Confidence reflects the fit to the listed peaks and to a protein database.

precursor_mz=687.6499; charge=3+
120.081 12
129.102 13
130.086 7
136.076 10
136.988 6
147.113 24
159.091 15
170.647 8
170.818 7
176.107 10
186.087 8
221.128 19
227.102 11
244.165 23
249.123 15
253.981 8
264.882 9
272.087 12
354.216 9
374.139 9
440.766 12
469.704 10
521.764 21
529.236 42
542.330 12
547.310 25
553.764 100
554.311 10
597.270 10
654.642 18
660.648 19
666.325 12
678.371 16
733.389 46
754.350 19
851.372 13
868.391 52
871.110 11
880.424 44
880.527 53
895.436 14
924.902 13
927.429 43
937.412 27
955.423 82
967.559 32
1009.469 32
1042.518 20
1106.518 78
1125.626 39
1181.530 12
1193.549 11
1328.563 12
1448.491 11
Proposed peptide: [+42.0106]-DNTRPGANSPEM[+15.9949]WSEAIK
Reliability: 65%
Measured neutral mass: 2059.928 Da
Fragment ions: 147.113 y1 | 547.310 y5 | 733.389 y6 | 880.424 y7 | 1009.469 y8 | 1106.518 y9 | 553.764 y9(2+) | 1193.549 y10 | 895.436 y16(2+) | 272.087 b2 | 529.236 b4 | 754.350 b7 | 868.391 b8 | 955.423 b9 | 1181.530 b11 | 1328.563 b12 | 129.102 y1-18 | 130.086 y1-17 | 1042.518 y9-64 | 521.764 y9-64(2+) | 851.372 b8-17 | 937.412 b9-18 | 469.704 b9-17(2+) | 927.429 a9 | 186.087 int AN | 227.102 int PE | 374.139 int PEM[+15.9949] | 159.091 W immonium

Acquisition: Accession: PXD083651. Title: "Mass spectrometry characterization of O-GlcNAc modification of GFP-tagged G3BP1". The study's record names Homo sapiens and Rattus norvegicus. Experimental condition: strain: H9c2; material: cardiomyoblast cells, GFP-Trap eluate gel band; genotype: overexpression of human EGFP-G3BP1 (adenovirus); dose: MOI 50; time: 24 h after transduction; medium: DMEM with 10% fetal bovine serum; extract: GFP-Trap pull-down, in-gel trypsin digest; fraction: gel bands a-b (~79 kDa doublet). Proteins were proteolysed with trypsin. Data were collected with HCD fragmentation on Orbitrap Fusion Lumos.